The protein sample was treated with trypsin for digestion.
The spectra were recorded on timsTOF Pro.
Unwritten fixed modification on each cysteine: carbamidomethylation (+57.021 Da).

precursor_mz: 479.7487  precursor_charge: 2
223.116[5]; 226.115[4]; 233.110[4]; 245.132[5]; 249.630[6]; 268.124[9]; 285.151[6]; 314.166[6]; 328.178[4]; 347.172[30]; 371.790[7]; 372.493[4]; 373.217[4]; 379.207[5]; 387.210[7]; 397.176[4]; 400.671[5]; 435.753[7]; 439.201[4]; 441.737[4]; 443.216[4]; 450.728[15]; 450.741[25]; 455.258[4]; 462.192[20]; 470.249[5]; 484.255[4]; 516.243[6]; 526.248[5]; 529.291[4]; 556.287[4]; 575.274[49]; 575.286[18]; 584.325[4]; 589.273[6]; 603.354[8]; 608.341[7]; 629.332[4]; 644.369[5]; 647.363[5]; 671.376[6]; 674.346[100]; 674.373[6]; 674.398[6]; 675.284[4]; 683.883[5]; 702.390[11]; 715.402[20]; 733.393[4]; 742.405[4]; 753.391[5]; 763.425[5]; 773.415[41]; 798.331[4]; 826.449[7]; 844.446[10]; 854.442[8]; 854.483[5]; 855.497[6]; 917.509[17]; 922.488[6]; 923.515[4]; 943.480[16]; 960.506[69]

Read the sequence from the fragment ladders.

Precursor at m/z 479.7487 and 2+, hence neutral mass 957.483 Da.

In the y series, reading runs from the C-terminus and begins at water plus a proton (19.018):
y? 347.172: +328.154 = a gap of unknown composition
y? 462.192: +115.020 = D
y? 575.274: +113.082 = L/I
y? 674.346: +99.072 = V
y? 773.415: +99.069 = V
y? 844.446: +71.031 = A
The last y ion falls 114.04 short of MH+, which corresponds to N

From these steps alone: NAVVLD[328.154]. Any L could be I.

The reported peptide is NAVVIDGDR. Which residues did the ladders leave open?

The gap of 328.154 is GDR, calculated 328.150.
The whole peptide comes to 957.488 Da, against 957.483 measured.

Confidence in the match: 99%
Labelled peaks: b3-NH3 (268.124) | b3 (285.151) | y3 (347.172) | y7++ (387.210) | y4 (462.192) | y5 (575.274) | y6 (674.346) | y7 (773.415) | y8-H2O (826.449) | y8 (844.446)